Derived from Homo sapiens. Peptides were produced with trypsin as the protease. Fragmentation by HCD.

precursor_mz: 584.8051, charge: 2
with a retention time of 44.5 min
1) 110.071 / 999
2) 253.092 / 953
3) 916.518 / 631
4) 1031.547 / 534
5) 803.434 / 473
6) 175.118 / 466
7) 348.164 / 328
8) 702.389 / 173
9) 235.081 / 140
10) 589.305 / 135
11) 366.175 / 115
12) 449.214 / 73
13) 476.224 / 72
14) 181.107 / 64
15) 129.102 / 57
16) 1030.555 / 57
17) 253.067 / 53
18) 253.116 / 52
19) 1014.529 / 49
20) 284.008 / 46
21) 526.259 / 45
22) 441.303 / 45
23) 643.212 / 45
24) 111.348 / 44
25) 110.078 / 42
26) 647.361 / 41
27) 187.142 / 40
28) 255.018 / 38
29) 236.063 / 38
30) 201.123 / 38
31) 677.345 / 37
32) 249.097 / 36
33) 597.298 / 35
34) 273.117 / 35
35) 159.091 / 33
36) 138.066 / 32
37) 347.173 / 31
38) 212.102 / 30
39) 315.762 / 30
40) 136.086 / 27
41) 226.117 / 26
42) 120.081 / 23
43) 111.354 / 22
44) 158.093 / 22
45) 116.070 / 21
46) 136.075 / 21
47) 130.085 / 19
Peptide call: HN(deam)ITLLWDR, 0.99
Modifications: deamidation on N2
Calculated monoisotopic mass: 1167.6037 Da
Explained intensity: 83%
Bond coverage: 7 of 8
Protein's organism: Homo sapiens
Order taken from the database: W7-D8
Ion assignments: 175.12 -> y1 | 476.22 -> y3 | 589.31 -> y4 | 702.39 -> y5 | 803.43 -> y6 | 916.52 -> y7 | 1031.55 -> y8 | 253.09 -> b2 | 366.18 -> b3 | 158.09 -> y1-NH3 | 273.12 -> y2-NH3 | 1014.53 -> y8-NH3 | 235.08 -> b2-H2O | 236.06 -> b2-NH3 | 348.16 -> b3-H2O | 449.21 -> b4-H2O | 441.30 -> ITLL internal | 110.07 -> imm. H | 159.09 -> imm. W